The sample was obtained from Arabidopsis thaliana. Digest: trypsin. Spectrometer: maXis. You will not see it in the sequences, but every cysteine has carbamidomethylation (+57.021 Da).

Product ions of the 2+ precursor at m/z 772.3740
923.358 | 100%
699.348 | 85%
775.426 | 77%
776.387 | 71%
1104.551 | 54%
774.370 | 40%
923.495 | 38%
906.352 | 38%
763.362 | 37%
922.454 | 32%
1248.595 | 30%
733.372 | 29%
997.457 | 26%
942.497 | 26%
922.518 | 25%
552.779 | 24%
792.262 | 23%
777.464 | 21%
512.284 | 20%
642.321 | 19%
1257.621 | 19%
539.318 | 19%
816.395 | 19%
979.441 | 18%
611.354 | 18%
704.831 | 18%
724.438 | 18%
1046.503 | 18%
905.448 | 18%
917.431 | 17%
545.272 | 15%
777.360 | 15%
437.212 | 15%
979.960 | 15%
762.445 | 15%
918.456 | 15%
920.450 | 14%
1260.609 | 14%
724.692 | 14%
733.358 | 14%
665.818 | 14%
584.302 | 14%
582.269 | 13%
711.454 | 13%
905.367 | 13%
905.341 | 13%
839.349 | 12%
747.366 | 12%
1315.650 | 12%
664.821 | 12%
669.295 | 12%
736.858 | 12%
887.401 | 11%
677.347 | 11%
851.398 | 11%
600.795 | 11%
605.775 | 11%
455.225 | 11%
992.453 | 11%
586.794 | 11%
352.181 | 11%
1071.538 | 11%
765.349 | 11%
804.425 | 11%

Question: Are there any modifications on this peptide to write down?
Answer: Yes, this peptide has oxidation on M8.

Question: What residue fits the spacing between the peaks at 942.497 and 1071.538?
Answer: That is a gap of 129.041, so it matches glutamate (E) (residue mass 129.043).

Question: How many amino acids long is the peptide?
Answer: Residue count: 15.

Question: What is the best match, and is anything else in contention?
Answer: AGSAGEEM(ox)ALVDHLK
Confidence: confident, 99%
Other contenders: none in contention

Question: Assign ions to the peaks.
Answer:
mz,ion
512.284,y(4)
611.354,y(5)
724.438,y(6)
942.497,y(8)
1071.538,y(9)
600.795,y(10)++
1257.621,y(11)
664.821,y(12)++
736.858,y(14)++
777.464,y(7)-H2O
699.348,y(13)-H2O++
763.362,precursor-H2O++

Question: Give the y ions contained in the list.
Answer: y4, y5, y6, y8, y9, y10, y11, y12 and y14.